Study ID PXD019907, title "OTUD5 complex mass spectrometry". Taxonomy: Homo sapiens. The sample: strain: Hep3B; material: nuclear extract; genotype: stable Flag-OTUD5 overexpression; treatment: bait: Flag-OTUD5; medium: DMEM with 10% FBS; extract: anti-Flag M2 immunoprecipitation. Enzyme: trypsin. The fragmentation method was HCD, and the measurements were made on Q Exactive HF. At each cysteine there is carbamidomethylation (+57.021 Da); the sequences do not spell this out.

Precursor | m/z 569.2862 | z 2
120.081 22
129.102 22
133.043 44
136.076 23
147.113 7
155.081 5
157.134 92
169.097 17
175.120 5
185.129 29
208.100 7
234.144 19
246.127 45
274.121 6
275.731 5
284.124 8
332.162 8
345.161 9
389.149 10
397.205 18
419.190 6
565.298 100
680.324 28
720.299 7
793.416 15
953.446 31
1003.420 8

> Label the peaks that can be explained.
m/z 147.113: y1
m/z 234.144: y2
m/z 397.205: y3
m/z 565.298: y5
m/z 680.324: y6
m/z 793.416: y7
m/z 953.446: y8
m/z 185.129: b2
m/z 345.161: b3
m/z 129.102: y1-H2O
m/z 157.134: a2
m/z 169.097: internal PA
m/z 246.127: internal IC-CO
m/z 274.121: internal IC
m/z 284.124: internal DPA
m/z 332.162: internal PAY
m/z 389.149: internal CID
m/z 419.190: internal PAYS
m/z 133.043: imm(C(cam))
m/z 136.076: imm(Y)

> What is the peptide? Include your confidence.
AICIDPAYSK [99%]

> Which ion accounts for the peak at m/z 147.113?
At m/z 147.113 the ion is y1, which denotes the last residue (K), charge 1+.

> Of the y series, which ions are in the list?
y1, y2, y3, y5, y6, y7 and y8.

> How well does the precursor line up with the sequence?
We calculate m/z 569.2841, so the error is +3.7 ppm.

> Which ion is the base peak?
m/z 565.298 is identified as y5, representing the last 5 residues (PAYSK), charge 1+.